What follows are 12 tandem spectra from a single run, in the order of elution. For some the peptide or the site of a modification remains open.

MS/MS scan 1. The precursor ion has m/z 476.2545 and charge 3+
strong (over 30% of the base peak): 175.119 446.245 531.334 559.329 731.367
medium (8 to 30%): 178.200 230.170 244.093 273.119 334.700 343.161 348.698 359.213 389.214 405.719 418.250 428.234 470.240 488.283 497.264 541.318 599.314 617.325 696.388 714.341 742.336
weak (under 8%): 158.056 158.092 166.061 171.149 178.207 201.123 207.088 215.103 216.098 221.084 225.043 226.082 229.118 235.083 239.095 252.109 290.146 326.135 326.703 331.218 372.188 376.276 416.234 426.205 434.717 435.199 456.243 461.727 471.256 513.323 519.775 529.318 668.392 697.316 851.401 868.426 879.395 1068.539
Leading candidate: [+229.1629]-ESIHNEVVDR (near certain)
Calculated mass: 1425.7415 Da
Taxon: Mus musculus
Peak labels: 175.119 y1, 290.146 y2, 389.214 y3, 488.283 y4, 617.325 y5, 731.367 y6, 868.426 y7, 434.717 y7^2, 1068.539 y9, 359.213 b1, 446.245 b2, 559.329 b3, 696.388 b4, 348.698 b4^2, 405.719 b5^2, 470.240 b6^2, 519.775 b7^2, 158.092 y1-17, 273.119 y2-17, 372.188 y3-17, 471.256 y4-17, 599.314 y5-18, 714.341 y6-17, 851.401 y7-17, 426.205 y7-17^2, 428.234 b2-18, 541.318 b3-18, 461.727 b6-17^2, 331.218 a1, 418.250 a2, 531.334 a3, 668.392 a4, 201.123 internal SI, 215.103 internal VD, 216.098 internal NE-28, 226.082 internal NE-18, 229.118 internal EV, 244.093 internal NE, 252.109 internal HN, 343.161 internal NEV, 230.170 intact tag

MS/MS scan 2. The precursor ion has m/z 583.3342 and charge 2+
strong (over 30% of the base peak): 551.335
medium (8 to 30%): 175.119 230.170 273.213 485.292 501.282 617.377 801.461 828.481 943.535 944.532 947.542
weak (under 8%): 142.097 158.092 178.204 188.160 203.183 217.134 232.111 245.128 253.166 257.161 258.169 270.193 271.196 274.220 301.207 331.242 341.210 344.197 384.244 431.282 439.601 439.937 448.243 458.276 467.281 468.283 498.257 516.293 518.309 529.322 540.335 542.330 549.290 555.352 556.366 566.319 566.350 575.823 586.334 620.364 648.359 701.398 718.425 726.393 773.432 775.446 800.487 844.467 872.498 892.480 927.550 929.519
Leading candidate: [+229.1629]-AM[+15.9949]TVPFVR (near certain)
Calculated mass: 1164.6528 Da
Taxon: Mus musculus
Peak labels: 175.119 y1, 518.309 y4, 617.377 y5, 718.425 y6, 301.207 b1, 448.243 b2, 549.290 b3, 648.359 b4, 892.480 b6, 158.092 y1-17, 257.161 y2-17, 501.282 y4-17, 701.398 y6-17, 801.461 y7-64, 384.244 b2-64, 485.292 b3-64, 828.481 b6-64, 927.550 b7-64, 273.213 a1, 620.364 a4, 551.335 p-64^2, 344.197 internal VPF, 230.170 intact tag

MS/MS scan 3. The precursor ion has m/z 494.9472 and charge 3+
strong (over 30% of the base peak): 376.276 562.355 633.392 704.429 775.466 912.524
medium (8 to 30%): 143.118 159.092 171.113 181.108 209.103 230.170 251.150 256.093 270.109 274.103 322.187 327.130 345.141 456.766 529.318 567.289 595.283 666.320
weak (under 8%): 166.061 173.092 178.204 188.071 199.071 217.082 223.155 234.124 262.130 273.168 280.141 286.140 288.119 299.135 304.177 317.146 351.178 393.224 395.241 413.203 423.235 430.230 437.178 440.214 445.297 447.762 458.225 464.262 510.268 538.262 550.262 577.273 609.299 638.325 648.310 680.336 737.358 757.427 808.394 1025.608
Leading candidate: LGDTALHAAAWK[+229.1629] (near certain)
Calculated mass: 1481.8194 Da
Taxon: Mus musculus
Peak labels: 376.276 y1, 562.355 y2, 633.392 y3, 704.429 y4, 775.466 y5, 912.524 y6, 456.766 y6^2, 1025.608 y7, 171.113 b2, 286.140 b3, 458.225 b5, 273.168 y2-17^2, 440.214 b5-18, 143.118 a2, 430.230 a5, 173.092 internal TA, 181.108 internal HA-28, 199.071 internal DT-18, 209.103 internal HA, 217.082 internal DT, 223.155 internal LH-28, 251.150 internal LH, 256.093 internal GDT-18, 270.109 internal DTA-18, 274.103 internal GDT, 280.141 internal HAA, 288.119 internal DTA, 322.187 internal ALH, 345.141 internal GDTA, 351.178 internal HAAA, 393.224 internal ALHA, 423.235 internal TALH, 159.092 immonium W, 230.170 intact tag

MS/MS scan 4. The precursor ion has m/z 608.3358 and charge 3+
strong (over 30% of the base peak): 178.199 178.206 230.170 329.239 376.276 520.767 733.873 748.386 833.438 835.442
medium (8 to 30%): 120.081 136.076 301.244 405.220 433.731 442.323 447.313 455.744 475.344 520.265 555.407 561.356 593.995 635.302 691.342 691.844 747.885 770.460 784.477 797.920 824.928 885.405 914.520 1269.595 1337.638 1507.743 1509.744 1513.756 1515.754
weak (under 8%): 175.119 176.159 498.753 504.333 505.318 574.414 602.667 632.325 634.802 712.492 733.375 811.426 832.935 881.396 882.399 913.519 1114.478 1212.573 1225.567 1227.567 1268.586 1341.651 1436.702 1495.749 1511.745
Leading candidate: [+229.1629]-VLIGGDETPEGQK[+229.1629] with a sodium ion in place of a proton (+21.982 Da); the site is not settled (very likely)
Taxon: Mus musculus
Peak labels: 376.276 y1, 504.333 y2, 561.356 y3, 405.220 y5^2, 455.744 y6^2, 520.265 y7^2, 1268.586 y10, 634.802 y10^2, 691.342 y11^2, 747.885 y12^2, 329.239 b1, 442.323 b2, 555.407 b3, 784.477 b6, 913.519 b7, 301.244 a1, 230.170 intact tag, 914.520 b7 13C

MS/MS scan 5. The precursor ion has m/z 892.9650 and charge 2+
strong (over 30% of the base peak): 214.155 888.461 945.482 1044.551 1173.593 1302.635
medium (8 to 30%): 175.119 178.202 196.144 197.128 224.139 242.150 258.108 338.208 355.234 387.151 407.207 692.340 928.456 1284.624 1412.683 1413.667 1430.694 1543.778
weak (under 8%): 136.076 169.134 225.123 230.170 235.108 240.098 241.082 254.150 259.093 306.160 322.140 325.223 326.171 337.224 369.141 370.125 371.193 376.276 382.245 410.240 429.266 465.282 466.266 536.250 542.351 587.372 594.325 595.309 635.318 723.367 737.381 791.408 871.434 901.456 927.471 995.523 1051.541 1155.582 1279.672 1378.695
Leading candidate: QLLQEEVGPVGVETMR (near certain)
Calculated mass: 1783.9138 Da
Taxon: Mus musculus
Peak labels: 175.119 y1, 306.160 y2, 407.207 y3, 536.250 y4, 635.318 y5, 692.340 y6, 791.408 y7, 888.461 y8, 945.482 y9, 1044.551 y10, 1173.593 y11, 1302.635 y12, 1430.694 y13, 1543.778 y14, 242.150 b2, 355.234 b3, 871.434 y8-17, 927.471 y9-18, 928.456 y9-17, 1155.582 y11-18, 1284.624 y12-18, 1412.683 y13-18, 1413.667 y13-17, 224.139 b2-18, 225.123 b2-17, 337.224 b3-18, 338.208 b3-17, 465.282 b4-18, 466.266 b4-17, 594.325 b5-18, 595.309 b5-17, 723.367 b6-18, 214.155 a2, 169.134 internal PV-28, 197.128 internal PV, 240.098 internal QE-18, 241.082 internal EE-18, 254.150 internal VGP, 258.108 internal QE, 259.093 internal EE, 369.141 internal QEE-18, 371.193 internal LQE, 387.151 internal QEE

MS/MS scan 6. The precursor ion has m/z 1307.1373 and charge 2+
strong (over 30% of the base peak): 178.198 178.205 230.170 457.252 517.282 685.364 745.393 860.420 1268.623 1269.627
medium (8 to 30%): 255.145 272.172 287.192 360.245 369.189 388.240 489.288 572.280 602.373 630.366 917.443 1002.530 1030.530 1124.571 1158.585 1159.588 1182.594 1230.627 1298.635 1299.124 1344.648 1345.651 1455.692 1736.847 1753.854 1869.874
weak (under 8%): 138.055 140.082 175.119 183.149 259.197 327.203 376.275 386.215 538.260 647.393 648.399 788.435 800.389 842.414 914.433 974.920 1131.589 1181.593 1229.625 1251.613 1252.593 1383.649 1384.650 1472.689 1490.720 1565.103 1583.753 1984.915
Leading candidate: [+229.1629]-GTELDDGIQADSGPINDIDANPR via the M+1 peak (near certain)
Calculated mass: 2611.2565 Da
Taxon: Mus musculus
Peak labels: 175.119 y1, 272.172 y2, 386.215 y3, 457.252 y4, 572.280 y5, 685.364 y6, 800.389 y7, 914.433 y8, 1124.571 y10, 1181.593 y11, 1268.623 y12, 1383.649 y13, 287.192 b1, 388.240 b2, 517.282 b3, 630.366 b4, 745.393 b5, 860.420 b6, 917.443 b7, 1030.530 b8, 1158.585 b9, 1229.625 b10, 1344.648 b11, 255.145 y2-17, 369.189 y3-17, 842.414 b6-18, 259.197 a1, 360.245 a2, 489.288 a3, 602.373 a4, 1002.530 a8, 230.170 intact tag, 1159.588 b9 13C, 1182.594 y11 13C, 1230.627 b10 13C, 1269.627 y12 13C, 1345.651 b11 13C, 1384.650 y13 13C

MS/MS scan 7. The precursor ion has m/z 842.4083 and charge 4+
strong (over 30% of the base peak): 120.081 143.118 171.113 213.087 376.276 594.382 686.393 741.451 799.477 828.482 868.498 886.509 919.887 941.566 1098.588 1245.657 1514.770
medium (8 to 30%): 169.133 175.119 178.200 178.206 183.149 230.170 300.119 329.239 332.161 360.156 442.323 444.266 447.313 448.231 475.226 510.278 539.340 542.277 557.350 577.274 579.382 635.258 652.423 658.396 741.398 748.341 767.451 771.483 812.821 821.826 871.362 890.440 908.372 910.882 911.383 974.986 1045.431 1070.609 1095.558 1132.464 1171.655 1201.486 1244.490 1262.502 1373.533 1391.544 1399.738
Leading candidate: unknown

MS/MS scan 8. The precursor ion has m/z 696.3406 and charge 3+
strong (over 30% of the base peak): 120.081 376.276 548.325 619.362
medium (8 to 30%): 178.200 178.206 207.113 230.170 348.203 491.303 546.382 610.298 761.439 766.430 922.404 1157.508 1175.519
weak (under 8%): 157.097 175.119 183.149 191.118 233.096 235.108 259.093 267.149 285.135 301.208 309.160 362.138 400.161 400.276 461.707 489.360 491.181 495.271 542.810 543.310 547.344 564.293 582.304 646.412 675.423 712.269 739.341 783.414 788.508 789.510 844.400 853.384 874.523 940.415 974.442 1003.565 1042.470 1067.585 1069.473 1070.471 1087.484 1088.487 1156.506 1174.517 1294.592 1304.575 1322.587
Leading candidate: SFPLHFDENSFFAGDK[+229.1629] (near certain)
Calculated mass: 2085.9999 Da
Taxon: Mus musculus
Peak labels: 376.276 y1, 491.303 y2, 548.325 y3, 619.362 y4, 766.430 y5, 235.108 b2, 582.304 b5, 844.400 b7, 1087.484 b9, 1174.517 b10, 564.293 b5-18, 1069.473 b9-18, 1156.506 b10-18, 207.113 a2, 285.135 internal HF, 348.203 internal PLH, 400.161 internal HFD, 495.271 internal FPLH, 610.298 internal PLHFD, 739.341 internal PLHFDE, 120.081 immonium F, 230.170 intact tag, 1070.471 b9-18 13C, 1088.487 b9 13C, 1175.519 b10 13C

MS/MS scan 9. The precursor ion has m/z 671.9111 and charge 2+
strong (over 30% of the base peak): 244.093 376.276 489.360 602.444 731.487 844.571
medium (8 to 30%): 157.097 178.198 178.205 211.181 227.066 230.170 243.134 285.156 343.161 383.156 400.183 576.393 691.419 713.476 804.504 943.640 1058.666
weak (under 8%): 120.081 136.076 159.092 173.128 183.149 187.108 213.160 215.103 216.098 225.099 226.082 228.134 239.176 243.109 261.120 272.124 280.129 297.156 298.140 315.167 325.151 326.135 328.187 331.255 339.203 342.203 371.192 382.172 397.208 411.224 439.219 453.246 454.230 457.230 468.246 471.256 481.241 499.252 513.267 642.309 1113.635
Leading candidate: GVQDVLEILK[+229.1629] (near certain)
Calculated mass: 1341.8071 Da
Taxon: Mus musculus
Peak labels: 376.276 y1, 489.360 y2, 602.444 y3, 731.487 y4, 844.571 y5, 943.640 y6, 1058.666 y7, 157.097 b2, 285.156 b3, 400.183 b4, 499.252 b5, 713.476 y4-18, 382.172 b4-18, 383.156 b4-17, 481.241 b5-18, 471.256 a5, 187.108 internal DV-28, 213.160 internal VL, 215.103 internal DV, 216.098 internal QD-28, 228.134 internal VQ, 243.134 internal LE, 244.093 internal QD, 328.187 internal DVL, 342.203 internal VLE, 343.161 internal VQD, 457.230 internal DVLE, 230.170 intact tag

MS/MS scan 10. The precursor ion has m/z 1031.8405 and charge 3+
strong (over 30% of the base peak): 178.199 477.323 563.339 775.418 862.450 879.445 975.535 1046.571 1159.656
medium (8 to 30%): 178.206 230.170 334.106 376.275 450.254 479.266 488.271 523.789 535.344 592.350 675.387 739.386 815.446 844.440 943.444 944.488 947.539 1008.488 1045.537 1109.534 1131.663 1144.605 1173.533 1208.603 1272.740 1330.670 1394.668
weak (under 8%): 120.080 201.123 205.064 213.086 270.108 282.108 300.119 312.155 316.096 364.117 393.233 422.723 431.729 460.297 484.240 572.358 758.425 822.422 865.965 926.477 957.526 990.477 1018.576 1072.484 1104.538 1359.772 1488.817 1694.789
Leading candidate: [+229.1629]-YGLPDSLAILSEM[+15.9949]GEVTEGM[+31.9898]MDTK[+229.1629] (toss-up); or [+229.1629]-YGLPDSLAILSEM[+15.9949]GEVTEGMM[+31.9898]DTK[+229.1629] (long shot)
Same sequence; the site is what is uncertain.
Taxon: Mus musculus
Peak labels (first sequence): 376.275 y1, 477.323 y2, 592.350 y3, 943.444 y6, 1072.484 y7, 1173.533 y8, 393.233 b1, 450.254 b2, 563.339 b3, 775.418 b5, 862.450 b6, 975.535 b7, 1046.571 b8, 1159.656 b9, 1272.740 b10, 1359.772 b11, 1488.817 b12, 460.297 y2-17, 844.440 b6-18, 957.526 b7-18, 535.344 a3, 947.539 a7, 1018.576 a8, 1131.663 a9, 201.123 internal SL, 205.064 internal M[+15.9949]G, 213.086 internal PD, 282.108 internal PDS-18, 300.119 internal PDS, 316.096 internal EM[+15.9949]G-18, 334.106 internal EM[+15.9949]G, 364.117 internal SEM[+15.9949], 484.240 internal PDSLA, 230.170 intact tag

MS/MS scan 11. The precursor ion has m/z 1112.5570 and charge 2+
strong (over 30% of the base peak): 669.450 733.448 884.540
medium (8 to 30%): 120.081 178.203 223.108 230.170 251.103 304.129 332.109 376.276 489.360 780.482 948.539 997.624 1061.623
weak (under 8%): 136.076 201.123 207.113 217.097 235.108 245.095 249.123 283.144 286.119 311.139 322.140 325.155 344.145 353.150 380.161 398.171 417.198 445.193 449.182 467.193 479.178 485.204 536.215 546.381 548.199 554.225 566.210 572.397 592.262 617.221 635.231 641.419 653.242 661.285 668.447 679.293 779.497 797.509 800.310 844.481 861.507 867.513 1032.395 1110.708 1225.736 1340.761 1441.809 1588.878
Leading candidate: SYFSSFTDDIISQPM[+15.9949]LK[+229.1629] (very likely)
Calculated mass: 2223.0972 Da
Peak labels: 376.276 y1, 489.360 y2, 733.448 y4, 861.507 y5, 948.539 y6, 1061.623 y7, 251.103 b2, 398.171 b3, 485.204 b4, 572.397 y3-64, 669.450 y4-64, 797.509 y5-64, 844.481 y5-17, 884.540 y6-64, 997.624 y7-64, 1110.708 y8-64, 1225.736 y9-64, 1340.761 y10-64, 1441.809 y11-64, 1588.878 y12-64, 380.161 b3-18, 467.193 b4-18, 554.225 b5-18, 1032.395 b9-18, 223.108 a2, 304.129 internal FSS-18, 322.140 internal FSS, 332.109 internal TDD, 344.145 internal DDI, 445.193 internal TDDI, 479.178 internal FTDD, 120.081 immonium F, 136.076 immonium Y, 230.170 intact tag

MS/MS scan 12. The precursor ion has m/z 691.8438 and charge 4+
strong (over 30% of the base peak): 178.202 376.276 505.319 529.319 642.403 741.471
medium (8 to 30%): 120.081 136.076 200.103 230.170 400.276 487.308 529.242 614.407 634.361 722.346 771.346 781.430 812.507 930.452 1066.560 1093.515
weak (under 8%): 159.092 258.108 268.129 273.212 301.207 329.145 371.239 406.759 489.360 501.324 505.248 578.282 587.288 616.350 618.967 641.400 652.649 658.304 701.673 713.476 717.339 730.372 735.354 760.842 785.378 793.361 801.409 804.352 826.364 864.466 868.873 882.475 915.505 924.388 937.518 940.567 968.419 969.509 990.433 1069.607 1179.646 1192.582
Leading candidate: [+229.1629]-AVEIVAQEMMTDLPSTFEEK[+229.1629] plus a calcium ion in place of two protons (+37.947 Da), site not determined (very likely)
Taxon: Mus musculus
Peak labels: 376.276 y1, 505.319 y2, 634.361 y3, 781.430 y4, 882.475 y5, 969.509 y6, 1066.560 y7, 1179.646 y8, 717.339 y10^2, 301.207 b1, 400.276 b2, 529.319 b3, 642.403 b4, 741.471 b5, 812.507 b6, 940.567 b7, 1069.607 b8, 487.308 y2-18, 616.350 y3-18, 864.466 y5-18, 658.304 y9-17^2, 968.419 y14-17^2, 273.212 a1, 501.324 a3, 614.407 a4, 713.476 a5, 200.103 internal AQ, 258.108 internal QE, 329.145 internal AQE, 120.081 immonium F, 230.170 intact tag

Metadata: Species sampled: Mus musculus. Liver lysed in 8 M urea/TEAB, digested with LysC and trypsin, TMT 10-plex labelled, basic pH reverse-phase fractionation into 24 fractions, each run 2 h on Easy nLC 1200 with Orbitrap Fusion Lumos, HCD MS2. The sample: run type: fraction series; material: liver; genotype: Hlcs floxed; time: 24 h fasted; tmt mix: eGFP-injected control and iCre-injected Hlcs liver knockout; fraction: 2. Proteins were digested with trypsin. Peptides were fragmented with HCD and the spectra were recorded on Orbitrap Fusion Lumos.